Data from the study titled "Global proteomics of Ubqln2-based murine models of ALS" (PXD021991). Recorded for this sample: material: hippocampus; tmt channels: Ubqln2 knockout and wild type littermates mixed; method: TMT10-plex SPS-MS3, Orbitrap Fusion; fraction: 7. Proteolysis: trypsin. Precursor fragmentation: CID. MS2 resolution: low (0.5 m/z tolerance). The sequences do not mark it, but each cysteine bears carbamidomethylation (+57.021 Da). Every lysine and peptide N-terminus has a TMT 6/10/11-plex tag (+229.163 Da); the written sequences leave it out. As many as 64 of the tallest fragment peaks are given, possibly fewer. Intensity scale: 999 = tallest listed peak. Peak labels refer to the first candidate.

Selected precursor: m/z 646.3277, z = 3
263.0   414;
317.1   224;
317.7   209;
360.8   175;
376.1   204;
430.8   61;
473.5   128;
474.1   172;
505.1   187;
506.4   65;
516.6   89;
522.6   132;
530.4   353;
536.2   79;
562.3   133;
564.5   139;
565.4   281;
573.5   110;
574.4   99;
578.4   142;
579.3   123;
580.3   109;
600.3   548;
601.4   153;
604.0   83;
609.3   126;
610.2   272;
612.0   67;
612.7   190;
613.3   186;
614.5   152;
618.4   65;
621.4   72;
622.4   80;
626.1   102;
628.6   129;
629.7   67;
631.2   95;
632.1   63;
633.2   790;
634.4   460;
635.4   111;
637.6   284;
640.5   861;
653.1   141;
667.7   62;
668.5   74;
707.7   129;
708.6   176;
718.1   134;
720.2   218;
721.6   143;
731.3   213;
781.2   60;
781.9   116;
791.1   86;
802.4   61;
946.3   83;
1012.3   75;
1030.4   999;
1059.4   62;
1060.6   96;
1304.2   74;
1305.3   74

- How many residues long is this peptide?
  13 amino acid residues.

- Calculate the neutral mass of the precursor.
  Neutral mass = 3 × (m/z − 1.00728) = 1935.961 Da.

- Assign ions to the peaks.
  parent-H2O^3 640.5, y3 633.2, b9-H2O^2 600.3, b7^2 530.4, y3^2 317.1, y4 720.2, y1 376.1, y4^2 360.8, b6^2 474.1, b10^2 or b4-NH3 653.1, b9^2 609.3, b8^2 573.5, y5 791.1, b6 946.3, y2 536.2, b7 1059.4, y6-H2O^2 430.8

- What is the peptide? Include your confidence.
  HGMDEFISASPCK - 99%